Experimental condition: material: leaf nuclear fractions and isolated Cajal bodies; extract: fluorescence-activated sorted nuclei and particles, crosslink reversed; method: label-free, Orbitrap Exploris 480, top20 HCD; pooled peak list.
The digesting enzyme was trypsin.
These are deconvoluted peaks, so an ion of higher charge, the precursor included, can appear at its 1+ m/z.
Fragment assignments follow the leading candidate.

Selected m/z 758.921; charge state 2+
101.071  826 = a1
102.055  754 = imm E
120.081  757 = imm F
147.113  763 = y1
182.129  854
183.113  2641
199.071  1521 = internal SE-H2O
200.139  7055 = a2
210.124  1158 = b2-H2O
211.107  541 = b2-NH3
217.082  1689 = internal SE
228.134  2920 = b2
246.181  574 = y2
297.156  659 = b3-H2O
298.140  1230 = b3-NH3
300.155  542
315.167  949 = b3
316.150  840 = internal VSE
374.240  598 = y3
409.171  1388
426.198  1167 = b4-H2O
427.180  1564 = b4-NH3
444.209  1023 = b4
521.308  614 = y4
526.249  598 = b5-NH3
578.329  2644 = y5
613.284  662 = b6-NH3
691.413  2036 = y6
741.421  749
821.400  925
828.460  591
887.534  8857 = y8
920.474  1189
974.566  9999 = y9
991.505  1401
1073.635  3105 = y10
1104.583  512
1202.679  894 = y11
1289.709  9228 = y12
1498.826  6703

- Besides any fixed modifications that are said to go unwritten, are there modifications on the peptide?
  No modifications to list.

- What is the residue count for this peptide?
  The peptide has 14 residues.

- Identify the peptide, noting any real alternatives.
  QVSEVSPVLGFQVK, 0.99

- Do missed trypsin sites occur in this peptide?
  Missed cleavages: none.

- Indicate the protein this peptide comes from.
  Uncharacterized protein LOC104239460 isoform X1 (LOC104239460, A0A1U7XZI6, Nicotiana sylvestris), residues 217 to 230 (other genes whose proteins hold it: 3).